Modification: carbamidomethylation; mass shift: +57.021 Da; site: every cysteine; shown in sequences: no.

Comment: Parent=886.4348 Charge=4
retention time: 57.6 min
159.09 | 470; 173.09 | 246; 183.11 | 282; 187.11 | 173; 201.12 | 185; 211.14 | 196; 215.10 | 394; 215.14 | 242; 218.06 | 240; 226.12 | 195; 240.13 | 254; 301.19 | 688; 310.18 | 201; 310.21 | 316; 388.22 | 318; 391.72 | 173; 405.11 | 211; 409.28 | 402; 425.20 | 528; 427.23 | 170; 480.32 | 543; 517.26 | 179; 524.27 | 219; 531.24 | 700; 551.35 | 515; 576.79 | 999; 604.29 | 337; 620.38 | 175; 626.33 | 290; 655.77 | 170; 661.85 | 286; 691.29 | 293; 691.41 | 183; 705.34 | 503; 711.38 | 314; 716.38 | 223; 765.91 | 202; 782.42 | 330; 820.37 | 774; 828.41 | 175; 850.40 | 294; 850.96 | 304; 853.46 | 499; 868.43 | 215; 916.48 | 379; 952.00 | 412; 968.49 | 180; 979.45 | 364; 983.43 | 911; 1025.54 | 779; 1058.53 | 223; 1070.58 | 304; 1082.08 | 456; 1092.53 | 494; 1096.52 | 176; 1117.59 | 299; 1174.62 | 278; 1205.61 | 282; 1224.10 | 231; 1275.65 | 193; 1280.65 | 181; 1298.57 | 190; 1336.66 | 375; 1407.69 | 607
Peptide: (pyro)-QVVDVCDEFSKEEKLKTLLSDIYDTSESPGK
Certainty: very likely, 90%
Not ruled out: none close
Molecular formula: C154H244N36O57S
Calculated mass: 3541.7022 Da
Share of listed intensity explained: 28%
Precursor neutral mass: 3541.710 Da
Residues the ladder does not order: Q1-V3, C6-L19, S20-D21, P29-K31
Identified fragments: 301.19 y3+ | 388.22 y4+ | 517.26 y5+ | 604.29 y6+ | 705.34 y7+ | 820.37 y8+ | 983.43 y9+ | 1096.52 y10+ | 1298.57 y12+ | 310.18 b3+ | 425.20 b4+ | 524.27 b5+ | 1224.10 b21++ | 1280.65 b22++ | 187.11 y2-NH3+ | 183.11 a2+ | 405.11 int. CDE

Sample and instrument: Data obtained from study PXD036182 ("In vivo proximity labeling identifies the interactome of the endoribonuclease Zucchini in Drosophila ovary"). The sample under study is from Drosophila melanogaster. Sample conditions: material: ovary; genotype: transgenic Zucchini-TurboID; treatment: bait: Zucchini-TurboID; extract: streptavidin-enriched biotinylated peptides. Digestion of the proteins employed trypsin. Instrument: Orbitrap Eclipse, HCD.